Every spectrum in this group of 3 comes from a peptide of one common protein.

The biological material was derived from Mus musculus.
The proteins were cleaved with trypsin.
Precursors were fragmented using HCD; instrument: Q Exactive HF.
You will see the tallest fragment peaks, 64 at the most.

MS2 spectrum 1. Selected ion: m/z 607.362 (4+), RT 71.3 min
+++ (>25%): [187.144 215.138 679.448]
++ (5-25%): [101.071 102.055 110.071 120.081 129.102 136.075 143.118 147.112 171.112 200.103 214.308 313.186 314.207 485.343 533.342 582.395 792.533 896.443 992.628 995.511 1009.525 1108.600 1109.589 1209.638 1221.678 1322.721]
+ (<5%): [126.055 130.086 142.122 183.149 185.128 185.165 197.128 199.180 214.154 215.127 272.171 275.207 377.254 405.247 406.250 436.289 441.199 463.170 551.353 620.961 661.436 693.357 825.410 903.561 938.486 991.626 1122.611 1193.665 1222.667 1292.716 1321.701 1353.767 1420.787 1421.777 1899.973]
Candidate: TLVAVERPLDDIIAQLPPPIKK [confident, 99%]
Ion assignments: imm Q 101.071 | imm E 102.055 | y1-H2O 129.102 | y1-NH3 130.086 | internal VA-CO 143.118 | y1 147.112 | internal VA 171.112 | internal IA 185.128 | a2 187.144 | b2-H2O 197.128 | internal AQ 200.103 | b2 215.138 | y2 275.207 | internal IAQ 313.186 | b3 314.207 | internal LPPP 405.247 | internal PPIK 436.289 | internal PLDD 441.199 | y4 485.343 | internal PPPIK 533.342 | y5 582.395 | y6 679.448 | y7 792.533 | y8-NH3 903.561 | y9 991.626 | y9 isotope 992.628 | b11 1209.638 | b12 1322.721

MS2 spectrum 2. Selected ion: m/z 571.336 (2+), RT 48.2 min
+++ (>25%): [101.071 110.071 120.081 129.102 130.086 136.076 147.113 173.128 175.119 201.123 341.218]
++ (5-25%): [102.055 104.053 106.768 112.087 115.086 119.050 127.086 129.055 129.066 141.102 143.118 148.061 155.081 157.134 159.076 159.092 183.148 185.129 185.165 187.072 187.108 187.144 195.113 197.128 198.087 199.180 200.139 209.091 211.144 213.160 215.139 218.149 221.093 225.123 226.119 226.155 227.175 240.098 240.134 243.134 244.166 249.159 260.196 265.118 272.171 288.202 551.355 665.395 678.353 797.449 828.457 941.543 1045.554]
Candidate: TVLYNPLPPK [confident, 99%]
Ion assignments: y1-H2O 129.102 | y1-NH3 130.086 | imm Y 136.076 | y1 147.113 | a2 173.128 | b2 201.123 | y2-H2O 226.155 | y2 244.166 | y3 341.218 | y5 551.355 | y6 665.395 | y7 828.457 | y8 941.543

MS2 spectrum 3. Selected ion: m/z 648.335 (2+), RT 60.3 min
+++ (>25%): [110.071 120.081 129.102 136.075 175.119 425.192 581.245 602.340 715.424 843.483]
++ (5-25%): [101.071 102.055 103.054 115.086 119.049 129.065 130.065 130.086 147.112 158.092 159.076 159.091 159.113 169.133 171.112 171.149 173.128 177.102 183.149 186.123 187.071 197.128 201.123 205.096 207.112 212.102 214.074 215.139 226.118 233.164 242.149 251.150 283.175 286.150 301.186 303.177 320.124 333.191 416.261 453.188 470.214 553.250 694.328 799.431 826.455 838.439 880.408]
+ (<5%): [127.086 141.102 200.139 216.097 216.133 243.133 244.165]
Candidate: [Gln->pyro-Glu]-QGFHQLWLQR [confident, 99%]
Ion assignments: imm Q 101.071 | imm H 110.071 | imm F 120.081 | y1-NH3 158.092 | imm W 159.091 | y1 175.119 | internal GF-CO 177.102 | internal GF 205.096 | internal QL 242.149 | y2-NH3 286.150 | y2 303.177 | y3 416.261 | a4 425.192 | b4 453.188 | internal GFHQ 470.214 | a5 553.250 | b5 581.245 | y4 602.340 | b6 694.328 | y5 715.424 | y6-NH3 826.455 | y6 843.483 | b7 880.408

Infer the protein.
U3 small nucleolar RNA-associated protein 4 homolog (Utp4, Q8R2N2).

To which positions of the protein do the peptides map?
QGFHQLWLQR (570-579), TVLYNPLPPK (618-627), TLVAVERPLDDIIAQLPPPIKK (660-681).

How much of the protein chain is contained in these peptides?
42 of 686 residues, which is 6%.